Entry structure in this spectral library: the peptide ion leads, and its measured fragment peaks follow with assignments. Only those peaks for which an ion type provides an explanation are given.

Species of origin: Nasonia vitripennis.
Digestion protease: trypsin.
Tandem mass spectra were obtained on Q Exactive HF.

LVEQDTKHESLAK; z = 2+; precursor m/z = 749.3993
129.102, 821 <y1-H2O>
130.086, 183 <y1-NH3>
147.112, 339 <y1>
185.165, 999 <a2>
213.159, 347 <b2>
218.152, 188 <y2>
585.284, 197 <b5>
634.315, 310 <y11-H2O²⁺>
643.326, 655 <y11²⁺>
684.360, 272 <y6>
692.849, 249 <y12²⁺>
740.380, 295 <prec-H2O²⁺>
913.526, 241 <y8>
1028.533, 261 <y9>
1285.637, 291 <y11>
Probability correct: 0.99

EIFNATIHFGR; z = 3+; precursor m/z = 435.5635
102.055, 49 <a1>
110.072, 102 <Imm-H>
120.081, 999 <Imm-F>
158.092, 79 <y1-NH3>
175.119, 225 <y1>
186.087, 39 <internal NA>
215.139, 349 <a2>
225.122, 41 <b2-H2O>
232.138, 59 <y2>
258.636, 97 <y4²⁺>
262.118, 135 <internal FN>
315.177, 41 <y5²⁺>
365.699, 74 <y6²⁺>
379.208, 143 <y3>
401.219, 145 <y7²⁺>
449.726, 78 <y8-NH3²⁺>
458.242, 134 <y8²⁺>
516.265, 256 <y4>
523.263, 39 <y9-NH3²⁺>
531.776, 55 <y9²⁺>
629.348, 118 <y5>
730.398, 136 <y6>
801.439, 98 <y7>
915.470, 42 <y8>
Probability correct: 0.99

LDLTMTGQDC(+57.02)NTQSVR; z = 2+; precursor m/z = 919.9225
175.119, 241 <y1>
187.143, 51 <internal LT-CO>
201.123, 100 <a2>
205.100, 50 <internal TM-CO>
215.082, 34 <internal TM-H2O>
215.139, 55 <internal LT>
229.118, 159 <b2>
233.094, 60 <internal TM>
274.186, 57 <y2>
312.154, 118 <internal DLT-H2O>
330.165, 141 <internal DLT>
342.203, 46 <b3>
361.218, 222 <y3>
425.239, 203 <b4-H2O>
443.254, 208 <b4>
461.204, 55 <internal DLTM>
489.277, 68 <y4>
556.277, 50 <b5-H2O>
633.277, 57 <y11²⁺>
675.334, 46 <b6>
698.791, 35 <y12²⁺>
704.366, 127 <y6>
864.396, 335 <y7>
979.423, 362 <y8>
1107.480, 200 <y9>
1147.480, 139 <y10-NH3>
1164.501, 999 <y10>
1247.531, 40 <y11-H2O>
1248.542, 47 <y11-H2O 13C>
1265.553, 910 <y11>
1379.571, 55 <y12-NH3>
1396.593, 437 <y12>
1497.640, 132 <y13>
Probability correct: 0.99

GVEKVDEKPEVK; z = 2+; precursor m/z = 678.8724
129.102, 999 <a2>
130.087, 56 <y1-NH3>
147.113, 225 <y1>
157.097, 105 <b2>
246.182, 159 <y2>
258.144, 97 <a3>
472.279, 274 <y4>
513.301, 98 <b5>
536.303, 64 <y9²⁺>
536.809, 80 <y9²⁺ 13C>
591.820, 98 <y10-H2O²⁺>
628.331, 75 <b6>
729.412, 91 <y6>
844.443, 206 <y7>
943.520, 285 <y8>
Probability correct: 0.99

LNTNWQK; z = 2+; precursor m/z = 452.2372
74.061, 89 <Imm-T>
84.045, 177 <Imm-Q-NH3>
84.081, 221 <Imm-K-NH3>
86.097, 999 <Imm-L/I>
87.056, 49 <Imm-N>
101.071, 118 <Imm-Q>
129.102, 483 <y1-H2O>
130.086, 107 <y1-NH3>
147.113, 222 <y1>
159.091, 59 <Imm-W>
200.138, 36 <a2>
211.107, 43 <b2-NH3>
228.134, 55 <b2>
258.144, 45 <y2-NH3>
275.170, 29 <y2>
461.247, 38 <y3>
676.338, 89 <y5>
Probability correct: 0.98